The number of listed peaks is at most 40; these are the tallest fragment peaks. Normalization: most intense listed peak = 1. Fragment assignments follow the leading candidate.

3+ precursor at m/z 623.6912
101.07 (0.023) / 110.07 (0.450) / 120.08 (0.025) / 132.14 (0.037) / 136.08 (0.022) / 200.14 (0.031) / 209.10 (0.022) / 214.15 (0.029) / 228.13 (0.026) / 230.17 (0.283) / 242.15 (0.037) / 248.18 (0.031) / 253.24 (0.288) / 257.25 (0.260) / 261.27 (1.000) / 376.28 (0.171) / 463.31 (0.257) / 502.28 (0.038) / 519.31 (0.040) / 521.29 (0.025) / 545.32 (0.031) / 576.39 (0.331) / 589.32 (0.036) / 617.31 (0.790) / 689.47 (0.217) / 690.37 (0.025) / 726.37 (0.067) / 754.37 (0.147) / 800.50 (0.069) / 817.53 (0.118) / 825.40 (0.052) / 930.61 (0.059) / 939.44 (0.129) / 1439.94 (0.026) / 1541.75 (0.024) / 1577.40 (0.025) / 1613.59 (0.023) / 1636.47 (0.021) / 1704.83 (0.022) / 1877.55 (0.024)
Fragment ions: 101.07 imm(Q) | 110.07 imm(H) | 200.14 NI-CO internal | 209.10 HA internal | 214.15 IQ-CO internal | 228.13 NI internal | 230.17 tag ion | 242.15 IQ internal | 376.28 y1 | 463.31 y2 | 502.28 b3 | 576.39 y3 | 617.31 b4 | 689.47 y4 | 726.37 a5 | 754.37 b5 | 800.50 y5-NH3 | 817.53 y5 | 825.40 b6 | 930.61 y6 | 939.44 b7
Best hit: (tmt)-SNADHANIQIISK(tmt) (confident)
Molecular formula: C75[13C]8H139N21[15N]2O25
Error: -0.2 ppm
Share of listed intensity explained: 63%
Bonds covered: 10 of 12
Taxon: Mytilus galloprovincialis
Neutral mass: 1868.052 Da

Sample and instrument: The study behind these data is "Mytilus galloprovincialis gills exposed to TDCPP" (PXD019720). Source organism: Mytilus galloprovincialis. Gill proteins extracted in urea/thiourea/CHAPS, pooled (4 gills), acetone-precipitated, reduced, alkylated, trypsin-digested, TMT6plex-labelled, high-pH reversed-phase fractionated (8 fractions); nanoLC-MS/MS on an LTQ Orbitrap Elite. The sample: run type: fraction series; material: gills; mixed conditions: control, solvent control (acetone) and TDCPP 10 µg/L at 7 and 28 days; extract: high pH reversed-phase peptide fraction; fraction: fraction 5. Proteins were digested with trypsin. MS used: LTQ Orbitrap Elite.